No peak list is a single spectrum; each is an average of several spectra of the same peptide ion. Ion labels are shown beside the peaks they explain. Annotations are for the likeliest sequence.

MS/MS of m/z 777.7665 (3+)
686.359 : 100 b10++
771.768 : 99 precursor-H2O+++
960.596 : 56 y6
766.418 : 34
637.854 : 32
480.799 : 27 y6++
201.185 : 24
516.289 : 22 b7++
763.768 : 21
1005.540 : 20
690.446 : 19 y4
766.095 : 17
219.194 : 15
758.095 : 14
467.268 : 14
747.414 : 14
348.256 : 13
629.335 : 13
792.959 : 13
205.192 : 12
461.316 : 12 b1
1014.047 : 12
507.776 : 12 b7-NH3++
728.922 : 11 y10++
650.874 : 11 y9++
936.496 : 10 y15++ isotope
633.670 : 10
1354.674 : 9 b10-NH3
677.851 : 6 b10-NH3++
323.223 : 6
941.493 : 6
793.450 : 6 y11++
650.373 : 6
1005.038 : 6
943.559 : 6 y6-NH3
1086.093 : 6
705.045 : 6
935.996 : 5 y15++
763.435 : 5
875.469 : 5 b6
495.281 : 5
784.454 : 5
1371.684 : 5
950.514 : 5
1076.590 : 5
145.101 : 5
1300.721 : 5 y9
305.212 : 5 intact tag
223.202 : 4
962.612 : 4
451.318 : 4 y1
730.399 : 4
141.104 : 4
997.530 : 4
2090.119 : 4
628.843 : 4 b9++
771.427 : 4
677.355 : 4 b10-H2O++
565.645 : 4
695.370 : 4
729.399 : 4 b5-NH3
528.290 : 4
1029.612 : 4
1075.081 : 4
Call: (+304.21)-RGGGNERPQN(+0.98)NRPAAK(+304.21)
Reliability: 99%
Calculated mass: 2330.2777 Da | Matched intensity: 53% | Source protein: Protein YhgF (yhgF, P46837) | Protein's organism: Escherichia coli

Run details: Sample source (organism): Escherichia coli. Fragmentation technique: HCD.